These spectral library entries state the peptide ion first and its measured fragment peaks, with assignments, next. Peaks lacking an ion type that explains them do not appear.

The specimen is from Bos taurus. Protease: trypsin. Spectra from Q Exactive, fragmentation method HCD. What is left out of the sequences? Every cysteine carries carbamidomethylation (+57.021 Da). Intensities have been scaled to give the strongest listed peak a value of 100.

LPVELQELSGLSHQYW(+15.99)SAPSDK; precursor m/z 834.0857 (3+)
- 147.113  58% y1
- 183.149  47% a2
- 211.144  43% b2
- 326.171  55% internal PVE
- 428.213  18% y4-H2O
- 439.257  74% b4
- 446.224  100% y4
- 517.260  16% y5
- 552.342  21% b5
- 604.292  26% y6
- 696.350  23% internal PVELQE
- 746.343  15% y13²⁺
- 788.351  71% y7-H2O
- 796.386  65% y21³⁺
- 806.371  14% y7
- 809.427  17% b7
- 846.403  19% y15²⁺
- 910.922  17% y16²⁺
- 966.429  20% y17-NH3²⁺
- 969.428  37% y8
- 974.961  26% y17²⁺
- 1031.489  51% y18²⁺
- 1097.489  59% y9
- 1145.548  52% y20²⁺
ID confidence: 0.90

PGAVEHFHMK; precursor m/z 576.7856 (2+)
- 147.113  93% y1
- 155.082  76% b2
- 226.119  100% b3
- 261.126  19% y2-NH3
- 278.153  50% y2
- 297.194  31% a4
- 325.186  35% b4
- 415.212  46% y3
- 438.210  39% b8²⁺
- 454.232  17% b5
- 464.228  23% y7²⁺
- 499.749  26% y8²⁺
- 528.258  50% y9²⁺
- 562.279  48% y4
- 563.292  26% a6
- 568.273  20% precursor-NH3²⁺
- 591.281  20% b6
- 699.341  71% y5
- 738.359  42% b7
- 810.377  24% y6-H2O
- 828.381  64% y6
- 875.404  73% b8
- 927.451  40% y7
- 998.491  37% y8
- 1055.510  90% y9
ID confidence: 0.99